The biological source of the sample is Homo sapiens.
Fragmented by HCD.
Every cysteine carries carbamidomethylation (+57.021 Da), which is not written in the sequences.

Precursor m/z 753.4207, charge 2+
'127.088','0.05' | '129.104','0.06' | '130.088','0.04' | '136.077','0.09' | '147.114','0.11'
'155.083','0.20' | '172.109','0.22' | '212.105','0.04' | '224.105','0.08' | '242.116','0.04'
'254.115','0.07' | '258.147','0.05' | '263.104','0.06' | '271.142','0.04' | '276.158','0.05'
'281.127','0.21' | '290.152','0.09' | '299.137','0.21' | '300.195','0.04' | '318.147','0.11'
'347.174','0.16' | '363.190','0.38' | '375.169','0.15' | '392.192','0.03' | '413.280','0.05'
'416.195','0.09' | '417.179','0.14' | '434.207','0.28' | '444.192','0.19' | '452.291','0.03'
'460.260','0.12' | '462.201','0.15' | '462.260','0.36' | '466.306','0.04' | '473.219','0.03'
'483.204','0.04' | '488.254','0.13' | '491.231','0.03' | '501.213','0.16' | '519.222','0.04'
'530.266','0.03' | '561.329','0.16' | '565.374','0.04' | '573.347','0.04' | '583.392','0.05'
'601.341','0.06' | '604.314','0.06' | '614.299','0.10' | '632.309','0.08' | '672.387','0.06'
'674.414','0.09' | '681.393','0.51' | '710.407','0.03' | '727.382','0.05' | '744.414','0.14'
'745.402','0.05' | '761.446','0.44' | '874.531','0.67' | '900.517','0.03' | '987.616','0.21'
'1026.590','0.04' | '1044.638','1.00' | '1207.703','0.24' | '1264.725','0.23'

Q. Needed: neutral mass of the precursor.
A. The expression (m/z − 1.00728) × 2 evaluates to 1504.827 Da.

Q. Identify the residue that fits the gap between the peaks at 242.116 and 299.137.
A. The match is glycine (G): gap 57.021, residue mass 57.021.

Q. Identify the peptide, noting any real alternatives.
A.
1. SGPGYGILSLVVSEK, firm, 99%

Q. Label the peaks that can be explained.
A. 147.11 y1 +K; 276.16 y2 +E; 363.19 y3 +S; 462.26 y4 +V; 561.33 y5 +V; 674.41 y6 +L; 761.45 y7 +S; 874.53 y8 +L; 987.62 y9 +I; 1044.64 y10 +G; 1207.70 y11 +Y; 1264.73 y12 +G; 681.39 y13^2 +P; 242.12 b3 +SGP; 299.14 b4 +G; 462.20 b5 +Y; 519.22 b6 +G; 632.31 b7 +I; 129.10 y1-H2O; 130.09 y1-NH3; 258.15 y2-H2O; 672.39 y13-H2O^2; 224.11 b3-H2O; 281.13 b4-H2O; 444.19 b5-H2O; 501.21 b6-H2O; 614.30 b7-H2O; 727.38 b8-H2O; 271.14 a4; 434.21 a5; 491.23 a6; 604.31 a7; 744.41 precursor-H2O^2; 127.09 internal GP-CO; 155.08 internal GP; 212.11 internal GPG; 300.20 internal SLV; 318.15 internal PGY; 375.17 internal GPGY; 413.28 internal LSLV; 488.25 internal PGYGI; 601.34 internal PGYGIL; 136.08 Imm-Y

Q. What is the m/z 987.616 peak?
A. The peak at m/z 987.616 comes from y9, that is, the last 9 residues (ILSLVVSEK), charge 1+.

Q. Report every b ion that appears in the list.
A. b3, b4, b5, b6 and b7.

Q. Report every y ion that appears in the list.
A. y1, y2, y3, y4, y5, y6, y7, y8, y9, y10, y11, y12 and y13.

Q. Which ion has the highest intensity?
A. mz=1044.638; ion=y10; description=the last 10 residues (GILSLVVSEK), charge 1+